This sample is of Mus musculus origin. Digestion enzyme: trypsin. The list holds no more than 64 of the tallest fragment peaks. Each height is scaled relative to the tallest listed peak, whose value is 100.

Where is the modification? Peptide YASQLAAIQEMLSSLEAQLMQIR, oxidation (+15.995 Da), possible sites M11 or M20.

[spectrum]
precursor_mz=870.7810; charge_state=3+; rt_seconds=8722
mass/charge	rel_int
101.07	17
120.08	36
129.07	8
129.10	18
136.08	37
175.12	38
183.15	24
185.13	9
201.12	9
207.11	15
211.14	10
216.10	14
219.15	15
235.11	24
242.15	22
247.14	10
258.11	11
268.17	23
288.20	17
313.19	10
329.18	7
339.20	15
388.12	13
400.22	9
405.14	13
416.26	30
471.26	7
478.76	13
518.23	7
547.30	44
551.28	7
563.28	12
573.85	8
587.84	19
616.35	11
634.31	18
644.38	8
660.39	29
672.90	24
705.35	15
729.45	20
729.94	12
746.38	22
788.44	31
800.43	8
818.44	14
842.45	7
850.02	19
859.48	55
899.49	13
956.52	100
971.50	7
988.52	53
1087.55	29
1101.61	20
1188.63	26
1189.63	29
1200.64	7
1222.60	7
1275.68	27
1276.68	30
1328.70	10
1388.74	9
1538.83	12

YASQLAAIQEM(+15.99)LSSLEAQLMQIR, modified at M11. A fit to y4 at 547.30, y7 at 859.48 and y8 at 988.52 is obtained with M11 and not with M20.

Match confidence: 0.99
Annotated peaks: 859.48 [y7], 988.52 [y8], 547.30 [y4], 175.12 [y1], 136.08 [Imm-Y], 788.44 [y6], 416.26 [y3], 1276.68 [y11 M+1], 1189.63 [y10 M+1], 660.39 [y5], 1275.68 [y11], 1188.63 [y10], 235.11 [b2], 242.15 [int(QL)], 1101.61 [y9], 634.31 [b6], 288.20 [y2], 101.07 [Imm-Q], 207.11 [a2], 705.35 [b7], 818.44 [b8], 216.10 [int(SQ)], 405.14 [int(QEM(+15.99))], 563.28 [b5], 258.11 [int(QE)], 313.19 [int(QLA)], 185.13 [int(LA)], 1388.74 [y12], 201.12 [int(LS)], 400.22 [int(ASQL)], 800.43 [b8-H2O], 971.50 [y8-NH3], 329.18 [int(SQL)], 842.45 [y7-NH3]